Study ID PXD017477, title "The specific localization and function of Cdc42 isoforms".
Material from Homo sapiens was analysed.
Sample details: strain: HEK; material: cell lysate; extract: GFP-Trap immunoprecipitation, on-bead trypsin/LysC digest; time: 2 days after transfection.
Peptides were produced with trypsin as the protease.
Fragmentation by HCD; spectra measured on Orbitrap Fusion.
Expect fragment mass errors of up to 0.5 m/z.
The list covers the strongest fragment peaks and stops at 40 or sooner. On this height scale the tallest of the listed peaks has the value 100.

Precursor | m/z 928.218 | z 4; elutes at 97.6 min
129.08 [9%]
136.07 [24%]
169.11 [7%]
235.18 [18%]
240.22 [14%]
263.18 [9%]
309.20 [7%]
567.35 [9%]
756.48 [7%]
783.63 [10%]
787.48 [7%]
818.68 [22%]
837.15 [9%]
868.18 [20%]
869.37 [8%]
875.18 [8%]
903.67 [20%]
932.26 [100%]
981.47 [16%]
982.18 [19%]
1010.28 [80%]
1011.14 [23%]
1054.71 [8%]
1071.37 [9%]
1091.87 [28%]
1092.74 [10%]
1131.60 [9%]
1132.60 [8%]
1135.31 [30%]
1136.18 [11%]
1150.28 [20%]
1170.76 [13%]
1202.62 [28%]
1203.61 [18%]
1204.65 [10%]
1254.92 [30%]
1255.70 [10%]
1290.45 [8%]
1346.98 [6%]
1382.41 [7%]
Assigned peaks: y14²⁺ at 818.68, y15²⁺ +V at 868.18, y16²⁺ +A at 903.67, y17²⁺ +G at 932.26, y18²⁺ +V at 981.47, y19²⁺ +G at 1010.28, y20²⁺ +Y at 1091.87, y21²⁺ +S at 1135.31, y22²⁺ +A at 1170.76, y24²⁺ +PA at 1254.92, y24³⁺ at 837.15, y25²⁺ +A at 1290.45, y26²⁺ +L at 1346.98, y27²⁺ +A at 1382.41, y33³⁺ at 1150.28, b2 +VY at 263.18, b10 at 1131.60, b11 +A at 1202.62, b17²⁺ at 875.18, a2 at 235.18, Y immonium at 136.07, b10 iso1 at 1132.60, b11 iso1 at 1203.61
Proposed sequence: VYTADPYHALAPAASYGVGAVASLYRGGYSR(+28.03)FAPY (low); alternatively VYTADPYHALAPAASYGVGAVASLYR(+28.03)GGYSRFAPY (very low)
The peaks do not settle the modification site.
Measured neutral mass: 3708.843 Da